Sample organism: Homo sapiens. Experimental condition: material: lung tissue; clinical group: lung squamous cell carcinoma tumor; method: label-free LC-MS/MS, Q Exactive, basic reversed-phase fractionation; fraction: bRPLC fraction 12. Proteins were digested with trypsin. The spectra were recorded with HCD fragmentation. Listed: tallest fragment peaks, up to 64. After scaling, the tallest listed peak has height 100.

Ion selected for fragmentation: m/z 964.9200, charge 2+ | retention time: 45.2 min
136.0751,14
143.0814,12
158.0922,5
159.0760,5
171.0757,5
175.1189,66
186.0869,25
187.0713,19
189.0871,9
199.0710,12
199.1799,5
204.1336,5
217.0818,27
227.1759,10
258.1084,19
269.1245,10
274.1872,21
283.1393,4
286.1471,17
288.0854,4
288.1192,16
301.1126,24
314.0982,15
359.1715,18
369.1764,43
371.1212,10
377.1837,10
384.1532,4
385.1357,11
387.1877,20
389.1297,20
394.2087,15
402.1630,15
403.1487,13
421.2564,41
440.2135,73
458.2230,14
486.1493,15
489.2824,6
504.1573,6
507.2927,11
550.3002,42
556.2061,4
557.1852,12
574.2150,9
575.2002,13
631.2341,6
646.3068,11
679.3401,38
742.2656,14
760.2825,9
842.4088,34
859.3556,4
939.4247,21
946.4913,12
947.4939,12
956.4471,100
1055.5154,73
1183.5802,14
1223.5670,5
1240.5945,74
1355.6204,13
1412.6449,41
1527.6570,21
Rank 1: (carb)-AADTDGDGQVNYEEFVR (high)
Modifications: carbamylation on the N-terminus
Elemental formula: C80H117N23O33
Calculated monoisotopic mass: 1927.8184 Da
Explained intensity: 65%
From protein: Calmodulin-like protein 3 (CALML3, P27482)
Residues: 128-144
Species: Homo sapiens
Measured neutral mass: 1927.825 Da
Peak assignments: [(175.1189, "y1"), (274.1872, "y2"), (421.2564, "y3"), (550.3002, "y4"), (679.3401, "y5"), (842.4088, "y6"), (956.4471, "y7"), (1055.5154, "y8"), (1183.5802, "y9"), (1240.5945, "y10"), (1355.6204, "y11"), (1412.6449, "y12"), (1527.6570, "y13"), (186.0869, "b2"), (301.1126, "b3"), (402.1630, "b4"), (574.2150, "b6"), (939.4247, "y7-NH3"), (1223.5670, "y10-NH3"), (384.1532, "b4-H2O"), (556.2061, "b6-H2O"), (158.0922, "a2"), (159.0760, "internal AD-CO"), (187.0713, "internal AD"), (189.0871, "internal DT-CO"), (199.0710, "internal DT-H2O"), (217.0818, "internal DT"), (288.1192, "internal ADT"), (377.1837, "internal VNY"), (389.1297, "internal DTDG"), (403.1487, "internal ADTD"), (136.0751, "Y immonium")]